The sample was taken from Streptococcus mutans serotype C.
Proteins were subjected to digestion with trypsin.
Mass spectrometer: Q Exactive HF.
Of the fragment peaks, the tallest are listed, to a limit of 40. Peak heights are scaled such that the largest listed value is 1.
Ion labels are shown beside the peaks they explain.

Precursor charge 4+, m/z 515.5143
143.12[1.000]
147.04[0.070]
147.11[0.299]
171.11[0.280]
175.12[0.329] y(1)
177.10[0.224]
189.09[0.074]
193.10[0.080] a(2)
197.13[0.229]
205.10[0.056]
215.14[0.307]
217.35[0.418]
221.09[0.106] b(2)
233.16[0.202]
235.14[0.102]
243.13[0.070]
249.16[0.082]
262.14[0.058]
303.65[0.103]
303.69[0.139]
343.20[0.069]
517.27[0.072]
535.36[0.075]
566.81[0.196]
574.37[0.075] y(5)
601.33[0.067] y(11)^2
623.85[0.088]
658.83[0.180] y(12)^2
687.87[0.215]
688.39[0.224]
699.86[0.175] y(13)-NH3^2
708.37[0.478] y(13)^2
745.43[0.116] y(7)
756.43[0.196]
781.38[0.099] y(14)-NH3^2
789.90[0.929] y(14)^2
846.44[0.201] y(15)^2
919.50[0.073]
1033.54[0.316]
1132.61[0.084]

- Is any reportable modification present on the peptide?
  None to report.

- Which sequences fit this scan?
  YGFIYVDRDNAGNGTLKR (0.99)

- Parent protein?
  6-phospho-beta-glucosidase (ascB, Q8DU50), residues 441 to 458.

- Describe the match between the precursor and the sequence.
  The expected m/z is 515.5143, making the error -0.1 ppm.

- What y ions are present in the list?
  y1, y5, y7, y11, y12, y13, y14 and y15.

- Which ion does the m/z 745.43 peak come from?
  Ion: y(7). m/z: 745.43. Corresponds to the last 7 residues (GNGTLKR), charge 1+.